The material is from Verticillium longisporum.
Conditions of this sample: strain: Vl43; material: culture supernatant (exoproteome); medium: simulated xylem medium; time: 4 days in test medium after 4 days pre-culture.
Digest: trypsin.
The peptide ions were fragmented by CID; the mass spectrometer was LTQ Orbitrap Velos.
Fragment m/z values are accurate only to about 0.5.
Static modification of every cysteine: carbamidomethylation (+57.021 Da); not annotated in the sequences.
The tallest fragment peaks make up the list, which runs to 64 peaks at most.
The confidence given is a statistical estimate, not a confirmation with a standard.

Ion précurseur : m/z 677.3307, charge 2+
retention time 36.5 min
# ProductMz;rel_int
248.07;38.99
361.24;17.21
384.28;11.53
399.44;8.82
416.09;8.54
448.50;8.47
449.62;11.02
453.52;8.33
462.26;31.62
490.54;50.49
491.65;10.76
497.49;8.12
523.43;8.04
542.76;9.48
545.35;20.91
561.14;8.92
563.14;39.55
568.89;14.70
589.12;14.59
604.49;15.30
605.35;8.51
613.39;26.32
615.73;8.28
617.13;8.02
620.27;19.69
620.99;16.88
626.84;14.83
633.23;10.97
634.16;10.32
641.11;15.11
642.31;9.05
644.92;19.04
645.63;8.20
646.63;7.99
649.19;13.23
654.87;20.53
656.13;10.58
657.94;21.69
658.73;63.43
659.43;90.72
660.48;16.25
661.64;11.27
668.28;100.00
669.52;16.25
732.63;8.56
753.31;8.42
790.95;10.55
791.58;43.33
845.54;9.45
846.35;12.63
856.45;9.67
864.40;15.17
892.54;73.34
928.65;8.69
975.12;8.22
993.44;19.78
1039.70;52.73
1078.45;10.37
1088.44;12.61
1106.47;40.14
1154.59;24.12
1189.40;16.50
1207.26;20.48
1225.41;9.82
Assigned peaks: 248.07 = y2, 361.24 = y3, 462.26 = b5, 490.54 = y4, 491.65 = y4 isotope, 545.35 = b6-18, 563.14 = b6, 613.39 = y11^2, 668.28 = precursor-18^2, 791.58 = y7, 846.35 = b9-18, 864.40 = b9, 892.54 = y8, 993.44 = b10, 1039.70 = y9, 1088.44 = b11-18, 1106.47 = b11, 1154.59 = y10
Proposed sequence: GAADFTDSVEITK - 99%
Explained intensity: 48% | Order not shown by the fragments: G1-A2, D7-V9, T12-K13